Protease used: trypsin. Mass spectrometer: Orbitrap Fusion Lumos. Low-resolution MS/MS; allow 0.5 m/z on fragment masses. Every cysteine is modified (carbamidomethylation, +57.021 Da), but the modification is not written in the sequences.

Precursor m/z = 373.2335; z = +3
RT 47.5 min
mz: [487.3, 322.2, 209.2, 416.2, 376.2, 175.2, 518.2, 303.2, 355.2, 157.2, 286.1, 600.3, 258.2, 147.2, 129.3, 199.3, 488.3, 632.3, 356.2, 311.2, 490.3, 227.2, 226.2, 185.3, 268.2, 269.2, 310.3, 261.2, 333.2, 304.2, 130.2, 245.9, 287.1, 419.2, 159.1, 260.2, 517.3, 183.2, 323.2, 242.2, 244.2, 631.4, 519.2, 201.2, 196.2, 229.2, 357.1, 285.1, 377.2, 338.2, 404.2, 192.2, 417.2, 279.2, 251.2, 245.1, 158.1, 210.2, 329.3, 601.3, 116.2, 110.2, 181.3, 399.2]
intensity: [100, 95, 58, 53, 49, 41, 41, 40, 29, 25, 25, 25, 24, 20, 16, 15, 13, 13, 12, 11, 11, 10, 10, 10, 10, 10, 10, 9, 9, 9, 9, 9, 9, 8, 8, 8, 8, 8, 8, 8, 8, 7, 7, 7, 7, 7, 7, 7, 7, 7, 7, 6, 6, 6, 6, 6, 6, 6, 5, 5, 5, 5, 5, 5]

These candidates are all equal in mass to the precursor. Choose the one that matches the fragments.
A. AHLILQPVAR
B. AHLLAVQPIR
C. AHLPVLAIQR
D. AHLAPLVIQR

(C)

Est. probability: 0.99
Explained peaks: y1+ 175.2 | y2+ 303.2 | y3+ 416.2 | y4+ 487.3 | y4++ 244.2 | y5+ 600.3 | b2+ 209.2 | b3+ 322.2 | b4+ 419.2 | b5+ 518.2 | b6+ 631.4 | y2-H2O+ 285.1 | y2-NH3+ 286.1 | imm H 110.2 | y3+ iso1 417.2 | y4+ iso1 488.3 | b5+ iso1 519.2 | y5+ iso1 601.3